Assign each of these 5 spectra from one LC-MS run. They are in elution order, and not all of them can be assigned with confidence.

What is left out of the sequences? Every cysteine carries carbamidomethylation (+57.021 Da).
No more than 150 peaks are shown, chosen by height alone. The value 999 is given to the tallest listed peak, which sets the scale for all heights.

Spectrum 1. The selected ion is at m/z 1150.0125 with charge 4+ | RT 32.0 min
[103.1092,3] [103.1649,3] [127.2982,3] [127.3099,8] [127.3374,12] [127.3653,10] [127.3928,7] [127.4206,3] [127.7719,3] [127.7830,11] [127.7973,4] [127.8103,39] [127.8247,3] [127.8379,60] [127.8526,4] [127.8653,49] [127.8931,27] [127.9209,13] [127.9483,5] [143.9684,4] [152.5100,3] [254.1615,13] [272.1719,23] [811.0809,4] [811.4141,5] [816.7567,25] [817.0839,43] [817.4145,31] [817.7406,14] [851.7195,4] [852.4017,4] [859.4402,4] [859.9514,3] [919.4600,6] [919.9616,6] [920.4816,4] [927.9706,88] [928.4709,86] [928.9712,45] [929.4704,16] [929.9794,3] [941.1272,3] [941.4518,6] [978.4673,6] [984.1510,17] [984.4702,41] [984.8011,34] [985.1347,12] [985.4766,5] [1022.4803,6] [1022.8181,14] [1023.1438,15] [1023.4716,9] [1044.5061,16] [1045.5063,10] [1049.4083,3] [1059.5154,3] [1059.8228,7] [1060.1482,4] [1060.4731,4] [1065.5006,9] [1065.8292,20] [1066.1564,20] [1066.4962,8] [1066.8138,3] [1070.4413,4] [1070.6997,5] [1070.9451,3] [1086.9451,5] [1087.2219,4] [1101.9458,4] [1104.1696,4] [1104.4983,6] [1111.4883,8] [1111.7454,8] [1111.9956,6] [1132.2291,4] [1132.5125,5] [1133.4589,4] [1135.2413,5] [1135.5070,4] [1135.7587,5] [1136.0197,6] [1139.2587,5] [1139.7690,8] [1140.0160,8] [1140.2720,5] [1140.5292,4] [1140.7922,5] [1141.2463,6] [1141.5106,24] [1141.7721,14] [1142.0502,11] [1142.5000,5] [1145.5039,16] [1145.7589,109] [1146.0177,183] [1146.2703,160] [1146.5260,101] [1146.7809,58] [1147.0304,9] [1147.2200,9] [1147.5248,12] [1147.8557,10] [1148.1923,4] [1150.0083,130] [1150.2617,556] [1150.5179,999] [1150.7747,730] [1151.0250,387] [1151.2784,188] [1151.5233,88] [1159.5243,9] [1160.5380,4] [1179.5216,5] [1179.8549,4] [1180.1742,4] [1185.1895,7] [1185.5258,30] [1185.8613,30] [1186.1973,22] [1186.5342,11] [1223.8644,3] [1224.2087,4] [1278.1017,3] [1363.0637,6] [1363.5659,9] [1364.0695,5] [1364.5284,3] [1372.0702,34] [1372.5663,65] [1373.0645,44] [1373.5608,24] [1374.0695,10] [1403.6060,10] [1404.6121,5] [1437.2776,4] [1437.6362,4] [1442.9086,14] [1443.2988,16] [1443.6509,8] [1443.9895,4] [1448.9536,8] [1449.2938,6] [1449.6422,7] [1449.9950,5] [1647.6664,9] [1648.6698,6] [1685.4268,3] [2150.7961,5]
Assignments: b2 at 254.1615, y2 at 272.1719, y20+++ at 816.7567, y20+++ isotope at 817.0839, y20+++ 2nd isotope at 817.4145, y14++ at 859.4402, y15-NH3++ at 919.4600, y15-NH3++ isotope at 919.9616, y15++ at 927.9706, y15++ isotope at 928.4709, y15++ 2nd isotope at 928.9712, y15++ 3rd isotope at 929.4704, y23+++ at 941.1272, y24+++ at 984.1510, y25+++ at 1022.4803, y25+++ isotope at 1022.8181, y25+++ 2nd isotope at 1023.1438, y25+++ 3rd isotope at 1023.4716, b9 at 1044.5061, b9 isotope at 1045.5063, y26+++ at 1065.5006, y26+++ isotope at 1065.8292, y26+++ 2nd isotope at 1066.1564, y26+++ 3rd isotope at 1066.4962, b10-H2O at 1141.5106, b10-NH3 at 1142.5000, prec-H2O++++ at 1145.5039, prec-NH3++++ at 1145.7589, prec-NH3++++ isotope at 1146.0177, prec-NH3++++ 2nd isotope at 1146.2703, prec-NH3++++ 3rd isotope at 1146.5260, b10 at 1159.5243, y29+++ at 1185.1895, b23-H2O++ at 1363.0637, b23-H2O++ isotope at 1363.5659, b23-H2O++ 2nd isotope at 1364.0695, b23++ at 1372.0702, b23++ isotope at 1372.5663, b23++ 2nd isotope at 1373.0645, b23++ 3rd isotope at 1373.5608, b12 at 1403.6060, b12 isotope at 1404.6121, b14 at 1647.6664, b14 isotope at 1648.6698
Suggested sequence: RPSHGKHEDDEDEDEEEDQPRPDHPPQRP(ox)SRPEQQEPR (prob. 10%) or RPSHGKHEDDEDEDEEEDQPRPDHPPQRPSRP(ox)EQQEPR (prob. 10%) or RPSHGKHEDDEDEDEEEDQPRPDHP(ox)PQRPSRPEQQEPR (prob. 10%) or RPSHGKHEDDEDEDEEEDQPRPDHPP(ox)QRPSRPEQQEPR (prob. 10%)
These differ only in where the modification sits.

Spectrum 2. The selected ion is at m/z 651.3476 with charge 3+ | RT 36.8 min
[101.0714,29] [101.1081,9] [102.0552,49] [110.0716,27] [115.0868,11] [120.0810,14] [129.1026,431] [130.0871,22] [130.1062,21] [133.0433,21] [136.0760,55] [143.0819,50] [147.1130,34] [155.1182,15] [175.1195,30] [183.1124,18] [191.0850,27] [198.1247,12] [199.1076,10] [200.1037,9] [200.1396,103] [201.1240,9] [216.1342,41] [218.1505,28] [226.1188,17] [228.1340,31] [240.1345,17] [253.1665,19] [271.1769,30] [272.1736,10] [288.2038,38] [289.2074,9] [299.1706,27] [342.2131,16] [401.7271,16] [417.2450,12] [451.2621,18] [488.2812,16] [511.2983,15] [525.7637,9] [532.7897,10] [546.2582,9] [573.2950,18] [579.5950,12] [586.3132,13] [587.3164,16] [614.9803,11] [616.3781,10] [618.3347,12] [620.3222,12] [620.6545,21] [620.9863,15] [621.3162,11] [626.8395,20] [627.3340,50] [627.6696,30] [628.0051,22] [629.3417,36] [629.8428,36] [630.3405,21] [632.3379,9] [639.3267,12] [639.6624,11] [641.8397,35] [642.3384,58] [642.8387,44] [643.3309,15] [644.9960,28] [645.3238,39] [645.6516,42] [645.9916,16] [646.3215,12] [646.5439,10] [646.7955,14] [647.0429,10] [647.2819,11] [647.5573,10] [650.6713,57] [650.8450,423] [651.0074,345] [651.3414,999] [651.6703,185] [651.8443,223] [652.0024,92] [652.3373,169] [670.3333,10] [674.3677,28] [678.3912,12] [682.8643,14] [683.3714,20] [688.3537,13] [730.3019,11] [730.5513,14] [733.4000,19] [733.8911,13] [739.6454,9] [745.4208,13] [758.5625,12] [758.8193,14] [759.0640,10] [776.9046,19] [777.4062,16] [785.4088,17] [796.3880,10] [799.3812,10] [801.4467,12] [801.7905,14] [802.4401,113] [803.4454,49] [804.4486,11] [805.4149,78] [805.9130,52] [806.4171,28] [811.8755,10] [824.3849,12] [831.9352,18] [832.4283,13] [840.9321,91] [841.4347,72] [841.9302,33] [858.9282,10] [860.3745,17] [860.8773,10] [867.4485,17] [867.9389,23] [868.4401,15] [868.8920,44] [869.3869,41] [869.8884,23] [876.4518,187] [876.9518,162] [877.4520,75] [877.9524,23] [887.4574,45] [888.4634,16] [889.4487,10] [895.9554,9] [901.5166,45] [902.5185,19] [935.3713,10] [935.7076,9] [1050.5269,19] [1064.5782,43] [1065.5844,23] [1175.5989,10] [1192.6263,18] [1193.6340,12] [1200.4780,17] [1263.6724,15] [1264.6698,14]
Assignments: Q immonium at 101.0714, K immonium at 101.1081, E immonium at 102.0552, int AA-CO at 115.0868, y1-H2O at 129.1026, y1-NH3 at 130.0871, y1-H2O isotope at 130.1062, Y immonium at 136.0760, int AA at 143.0819, y1 at 147.1130, b2-NH3 at 183.1124, int AQ at 200.1037, b2 at 200.1396, y2-NH3 at 201.1240, y2 at 218.1505, b3-H2O at 253.1665, b3 at 271.1769, b4 at 342.2131, y8++ at 401.7271, y4 at 417.2450, y9++ at 451.2621, y5 at 488.2812, b11++ at 525.7637, y10++ at 532.7897, b7 at 587.3164, y6 at 616.3781, y19+++ at 627.3340, y19+++ isotope at 627.6696, y19+++ 2nd isotope at 628.0051, y12++ at 632.3379, y13++ at 682.8643, y13++ isotope at 683.3714, b8 at 688.3537, y7 at 745.4208, y15++ at 776.9046, y15++ isotope at 777.4062, y8-NH3 at 785.4088, y8 at 802.4401, y8 isotope at 803.4454, y8 2nd isotope at 804.4486, y16++ at 805.4149, y16++ isotope at 805.9130, y16++ 2nd isotope at 806.4171, y17-H2O++ at 831.9352, y17++ at 840.9321, y17++ isotope at 841.4347, y17++ 2nd isotope at 841.9302, b18-NH3++ at 858.9282, b18++ at 867.4485, y18-NH3++ at 867.9389, y18-NH3++ isotope at 868.4401, y18++ at 876.4518, y18++ isotope at 876.9518, y18++ 2nd isotope at 877.4520, y18++ 3rd isotope at 877.9524, b10 at 887.4574, b10 isotope at 888.4634, y9 at 901.5166, y9 isotope at 902.5185, b11 at 1050.5269, y10 at 1064.5782, y10 isotope at 1065.5844, y11-NH3 at 1175.5989, y11 at 1192.6263, y11 isotope at 1193.6340, y12 at 1263.6724, y12 isotope at 1264.6698
Suggested sequence: AKAAGSTTAQYVGEKAAQAK picked at isotope +1 (prob. 99%)

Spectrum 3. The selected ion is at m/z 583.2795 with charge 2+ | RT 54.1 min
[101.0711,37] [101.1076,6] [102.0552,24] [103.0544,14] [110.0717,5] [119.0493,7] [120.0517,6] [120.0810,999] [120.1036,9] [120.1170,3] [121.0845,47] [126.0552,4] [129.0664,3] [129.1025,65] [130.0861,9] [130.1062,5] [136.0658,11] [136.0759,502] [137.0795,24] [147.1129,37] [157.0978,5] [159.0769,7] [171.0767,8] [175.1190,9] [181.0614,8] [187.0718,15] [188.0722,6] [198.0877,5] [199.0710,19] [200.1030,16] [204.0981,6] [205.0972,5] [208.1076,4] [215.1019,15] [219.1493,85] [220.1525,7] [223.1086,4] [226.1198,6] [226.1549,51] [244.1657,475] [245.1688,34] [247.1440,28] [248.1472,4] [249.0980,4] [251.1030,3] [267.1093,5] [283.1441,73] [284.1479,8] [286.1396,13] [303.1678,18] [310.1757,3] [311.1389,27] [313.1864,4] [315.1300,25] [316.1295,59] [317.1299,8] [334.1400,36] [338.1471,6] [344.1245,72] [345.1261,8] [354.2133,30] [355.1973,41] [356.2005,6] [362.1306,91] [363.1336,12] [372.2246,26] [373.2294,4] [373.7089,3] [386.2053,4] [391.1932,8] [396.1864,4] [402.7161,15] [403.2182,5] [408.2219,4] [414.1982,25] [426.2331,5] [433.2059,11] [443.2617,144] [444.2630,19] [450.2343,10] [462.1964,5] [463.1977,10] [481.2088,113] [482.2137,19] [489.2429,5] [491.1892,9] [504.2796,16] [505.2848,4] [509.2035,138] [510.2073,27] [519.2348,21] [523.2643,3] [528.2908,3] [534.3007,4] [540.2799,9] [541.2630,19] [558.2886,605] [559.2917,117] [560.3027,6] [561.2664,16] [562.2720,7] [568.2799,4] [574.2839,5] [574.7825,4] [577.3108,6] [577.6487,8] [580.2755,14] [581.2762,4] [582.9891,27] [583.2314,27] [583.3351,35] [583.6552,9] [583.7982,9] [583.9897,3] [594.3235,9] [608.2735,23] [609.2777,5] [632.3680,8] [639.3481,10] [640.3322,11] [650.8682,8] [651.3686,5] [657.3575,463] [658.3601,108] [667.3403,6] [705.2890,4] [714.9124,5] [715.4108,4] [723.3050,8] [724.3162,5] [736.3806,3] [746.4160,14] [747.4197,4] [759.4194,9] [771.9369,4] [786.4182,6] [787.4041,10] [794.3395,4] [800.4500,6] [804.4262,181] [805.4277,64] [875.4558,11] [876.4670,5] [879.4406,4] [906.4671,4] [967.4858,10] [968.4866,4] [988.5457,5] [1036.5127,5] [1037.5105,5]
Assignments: Q immonium at 101.0711, K immonium at 101.1076, a1 at 102.0552, F immonium at 120.0810, F immonium isotope at 121.0845, y1-H2O at 129.1025, y1-NH3 at 130.0861, y1-H2O isotope at 130.1062, Y immonium at 136.0759, Y immonium isotope at 137.0795, y1 at 147.1129, int DA-CO at 159.0769, a2 at 171.0767, b2-H2O at 181.0614, int DA at 187.0718, b2 at 199.0710, int AQ at 200.1030, int VD at 215.1019, int FV-CO at 219.1493, int FV-CO isotope at 220.1525, int QP at 226.1198, y2-H2O at 226.1549, y2 at 244.1657, y2 isotope at 245.1688, int FV at 247.1440, int FV isotope at 248.1472, int YF-CO at 283.1441, int YF-CO isotope at 284.1479, int VDA at 286.1396, int YF at 311.1389, int DAQ at 315.1300, a3 at 334.1400, b3-H2O at 344.1245, b3-H2O isotope at 345.1261, y3-H2O at 354.2133, y3-NH3 at 355.1973, y3-NH3 isotope at 356.2005, b3 at 362.1306, b3 isotope at 363.1336, y3 at 372.2246, y3 isotope at 373.2294, y7++ at 402.7161, y7++ isotope at 403.2182, int VDAQ at 414.1982, y4-NH3 at 426.2331, int FVDA at 433.2059, y4 at 443.2617, y4 isotope at 444.2630, a4 at 481.2088, a4 isotope at 482.2137, b4-H2O at 491.1892, b4 at 509.2035, b4 isotope at 510.2073, y5-H2O at 540.2799, y5-NH3 at 541.2630, y5 at 558.2886, y5 isotope at 559.2917, a5 at 580.2755, a5 isotope at 581.2762, b5 at 608.2735, b5 isotope at 609.2777, y6-H2O at 639.3481, y6-NH3 at 640.3322, y6 at 657.3575, y6 isotope at 658.3601, b6-H2O at 705.2890, b6 at 723.3050, y7-H2O at 786.4182, y7-NH3 at 787.4041, b7 at 794.3395, y7 at 804.4262, y7 isotope at 805.4277, y8 at 967.4858, y8 isotope at 968.4866, y9 at 1036.5127, y9 isotope at 1037.5105
Suggested sequence: ES(-h2o)YFVDAQPK (prob. 60%) or E(-h2o)SYFVDAQPK (prob. 25%)
These differ only in where the modification sits.

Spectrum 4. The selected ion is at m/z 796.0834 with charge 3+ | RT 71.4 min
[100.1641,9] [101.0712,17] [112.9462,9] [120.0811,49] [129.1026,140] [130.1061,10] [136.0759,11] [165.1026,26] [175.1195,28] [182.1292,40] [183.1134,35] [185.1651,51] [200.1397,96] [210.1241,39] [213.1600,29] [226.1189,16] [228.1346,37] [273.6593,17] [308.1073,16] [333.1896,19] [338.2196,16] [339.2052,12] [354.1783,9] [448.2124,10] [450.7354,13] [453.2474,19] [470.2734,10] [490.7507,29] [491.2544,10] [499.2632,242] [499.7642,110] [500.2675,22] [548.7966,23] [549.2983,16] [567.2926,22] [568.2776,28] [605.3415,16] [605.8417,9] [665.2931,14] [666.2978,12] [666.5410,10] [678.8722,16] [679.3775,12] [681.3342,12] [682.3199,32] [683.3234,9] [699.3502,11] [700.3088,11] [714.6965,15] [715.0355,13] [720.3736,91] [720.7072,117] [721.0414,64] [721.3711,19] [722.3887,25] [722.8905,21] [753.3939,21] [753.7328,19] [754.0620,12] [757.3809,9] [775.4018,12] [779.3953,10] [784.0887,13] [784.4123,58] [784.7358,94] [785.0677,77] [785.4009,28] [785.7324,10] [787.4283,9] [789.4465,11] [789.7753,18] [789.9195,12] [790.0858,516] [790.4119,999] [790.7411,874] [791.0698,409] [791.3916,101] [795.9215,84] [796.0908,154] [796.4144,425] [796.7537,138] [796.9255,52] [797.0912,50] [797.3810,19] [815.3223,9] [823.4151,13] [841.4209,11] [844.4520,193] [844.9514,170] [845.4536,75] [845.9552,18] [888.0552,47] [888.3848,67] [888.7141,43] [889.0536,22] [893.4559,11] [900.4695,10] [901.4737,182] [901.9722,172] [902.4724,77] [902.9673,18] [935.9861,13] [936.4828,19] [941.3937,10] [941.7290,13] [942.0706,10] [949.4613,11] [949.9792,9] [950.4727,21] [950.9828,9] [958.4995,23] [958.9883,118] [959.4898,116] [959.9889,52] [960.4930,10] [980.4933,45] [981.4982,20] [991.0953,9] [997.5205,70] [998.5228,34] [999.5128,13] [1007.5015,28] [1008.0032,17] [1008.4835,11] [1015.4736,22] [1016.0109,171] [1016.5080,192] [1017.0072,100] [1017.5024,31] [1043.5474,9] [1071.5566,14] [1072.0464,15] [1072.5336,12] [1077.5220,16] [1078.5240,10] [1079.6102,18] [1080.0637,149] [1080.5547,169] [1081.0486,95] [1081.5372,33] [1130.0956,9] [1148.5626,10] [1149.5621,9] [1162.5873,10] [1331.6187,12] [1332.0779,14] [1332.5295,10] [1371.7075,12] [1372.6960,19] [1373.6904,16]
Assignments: a1 at 101.0712, F immonium at 120.0811, y1 at 175.1195, int LV-CO at 185.1651, a2 at 200.1397, b2-H2O at 210.1241, int LV at 213.1600, int PQ at 226.1189, b2 at 228.1346, y4++ at 273.6593, b3-H2O at 338.2196, b3-NH3 at 339.2052, y7++ at 450.7354, b4-NH3 at 453.2474, b4 at 470.2734, y8-NH3++ at 490.7507, y8-NH3++ isotope at 491.2544, y8++ at 499.2632, y8++ isotope at 499.7642, y8++ 2nd isotope at 500.2675, y9++ at 548.7966, y9++ isotope at 549.2983, b5-H2O at 567.2926, b5-NH3 at 568.2776, y10++ at 605.3415, y10++ isotope at 605.8417, y11++ at 678.8722, y11++ isotope at 679.3775, b6-H2O at 681.3342, b6-NH3 at 682.3199, b6-NH3 isotope at 683.3234, b6 at 699.3502, y18+++ at 720.3736, y18+++ isotope at 720.7072, y18+++ 2nd isotope at 721.0414, y18+++ 3rd isotope at 721.3711, y12++ at 722.3887, y12++ isotope at 722.8905, y19+++ at 753.3939, y19+++ isotope at 753.7328, y19+++ 2nd isotope at 754.0620, prec-H2O+++ at 790.0858, prec-NH3+++ at 790.4119, prec-NH3+++ isotope at 790.7411, prec-NH3+++ 2nd isotope at 791.0698, y14++ at 844.4520, y14++ isotope at 844.9514, y14++ 2nd isotope at 845.4536, y14++ 3rd isotope at 845.9552, y7 at 900.4695, y15++ at 901.4737, y15++ isotope at 901.9722, y15++ 2nd isotope at 902.4724, y15++ 3rd isotope at 902.9673, y16-H2O++ at 949.9792, y16-NH3++ at 950.4727, y16-NH3++ isotope at 950.9828, y16++ at 958.9883, y16++ isotope at 959.4898, y16++ 2nd isotope at 959.9889, y16++ 3rd isotope at 960.4930, y8-NH3 at 980.4933, y8-NH3 isotope at 981.4982, y8 at 997.5205, y8 isotope at 998.5228, y17-NH3++ at 1007.5015, y17-NH3++ isotope at 1008.0032, y17++ at 1016.0109, y17++ isotope at 1016.5080, y17++ 2nd isotope at 1017.0072, y17++ 3rd isotope at 1017.5024, y18-NH3++ at 1071.5566, y18++ at 1080.0637, b12-H2O at 1371.7075, b12-NH3 at 1372.6960, b12-NH3 isotope at 1373.6904
Suggested sequence: QVKNN(deam)NPFSFLVPPQESQRR (prob. 85%) or QVKN(deam)NNPFSFLVPPQESQRR (prob. 10%)
These differ only in where the modification sits.

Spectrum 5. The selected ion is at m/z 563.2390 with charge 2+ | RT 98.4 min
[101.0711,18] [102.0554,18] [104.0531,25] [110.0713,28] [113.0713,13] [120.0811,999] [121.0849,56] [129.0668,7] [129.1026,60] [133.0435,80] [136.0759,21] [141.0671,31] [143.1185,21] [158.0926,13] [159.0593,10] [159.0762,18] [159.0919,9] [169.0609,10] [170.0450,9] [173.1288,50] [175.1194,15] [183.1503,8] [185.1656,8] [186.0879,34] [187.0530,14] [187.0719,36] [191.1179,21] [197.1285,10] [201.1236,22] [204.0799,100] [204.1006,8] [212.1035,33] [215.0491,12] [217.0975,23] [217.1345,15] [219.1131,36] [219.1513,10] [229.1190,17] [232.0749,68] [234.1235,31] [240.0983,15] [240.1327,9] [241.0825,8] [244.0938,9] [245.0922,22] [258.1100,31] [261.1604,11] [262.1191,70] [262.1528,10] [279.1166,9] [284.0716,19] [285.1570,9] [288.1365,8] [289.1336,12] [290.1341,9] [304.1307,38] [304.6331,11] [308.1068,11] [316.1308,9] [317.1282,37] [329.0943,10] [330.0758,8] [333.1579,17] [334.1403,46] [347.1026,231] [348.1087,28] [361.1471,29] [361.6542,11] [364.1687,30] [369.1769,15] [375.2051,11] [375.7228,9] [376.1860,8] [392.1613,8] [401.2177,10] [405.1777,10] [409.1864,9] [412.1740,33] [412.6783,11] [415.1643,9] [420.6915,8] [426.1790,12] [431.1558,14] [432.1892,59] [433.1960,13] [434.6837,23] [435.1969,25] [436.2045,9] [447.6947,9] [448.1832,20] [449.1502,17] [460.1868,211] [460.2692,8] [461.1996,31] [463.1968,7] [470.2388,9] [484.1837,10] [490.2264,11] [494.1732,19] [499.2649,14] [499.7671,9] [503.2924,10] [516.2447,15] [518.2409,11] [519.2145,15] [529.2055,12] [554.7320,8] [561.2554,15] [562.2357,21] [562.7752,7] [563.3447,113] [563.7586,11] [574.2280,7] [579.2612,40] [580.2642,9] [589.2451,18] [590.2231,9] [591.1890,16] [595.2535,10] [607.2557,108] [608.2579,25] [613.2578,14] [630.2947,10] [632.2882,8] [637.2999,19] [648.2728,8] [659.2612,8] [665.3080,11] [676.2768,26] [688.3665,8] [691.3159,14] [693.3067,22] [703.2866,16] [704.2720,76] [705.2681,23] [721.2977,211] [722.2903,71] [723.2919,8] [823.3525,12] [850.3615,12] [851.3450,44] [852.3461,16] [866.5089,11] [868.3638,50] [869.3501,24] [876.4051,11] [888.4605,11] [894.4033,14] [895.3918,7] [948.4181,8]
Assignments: F immonium at 120.0811, F immonium isotope at 121.0849, a1 at 133.0435, y2-H2O at 169.0609, y2-NH3 at 170.0450, y2 at 187.0719, int FA-CO at 191.1179, int DL-CO at 201.1236, a2 at 204.0799, int FA at 219.1131, int DL at 229.1190, b2 at 232.0749, int FN-CO at 234.1235, y3-H2O at 240.0983, y3-NH3 at 241.0825, y3 at 258.1100, int LF at 261.1604, int FN at 262.1191, int FAN(-nh3) at 316.1308, b3-H2O at 329.0943, int NFA at 333.1579, b3 at 347.1026, b3 isotope at 348.1087, int LFN at 375.2051, int DLF at 376.1860, y4 at 405.1777, int FNF at 409.1864, a4 at 432.1892, a4 isotope at 433.1960, b4 at 460.1868, y5 at 519.2145, prec-NH3++ at 554.7320, a5 at 579.2612, a5 isotope at 580.2642, b5-H2O at 589.2451, b5 at 607.2557, b5 isotope at 608.2579, a6 at 693.3067, b6-H2O at 703.2866, b6-NH3 at 704.2720, b6 at 721.2977, b7-H2O at 850.3615, b7-NH3 at 851.3450, b7-NH3 isotope at 852.3461, b7 at 868.3638, y8 at 894.4033, y9-NH3 at 948.4181
Suggested sequence: CADLFNFAN(-nh3)A (prob. 70%)

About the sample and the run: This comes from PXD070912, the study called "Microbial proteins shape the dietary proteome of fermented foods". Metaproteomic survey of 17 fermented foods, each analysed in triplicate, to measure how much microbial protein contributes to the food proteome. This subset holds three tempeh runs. Recorded for this sample: material: tempeh; extract: SDS lysate, S-Trap tryptic peptides. Protein cleavage by trypsin. Instrument: Orbitrap Exploris 480; fragmentation: HCD.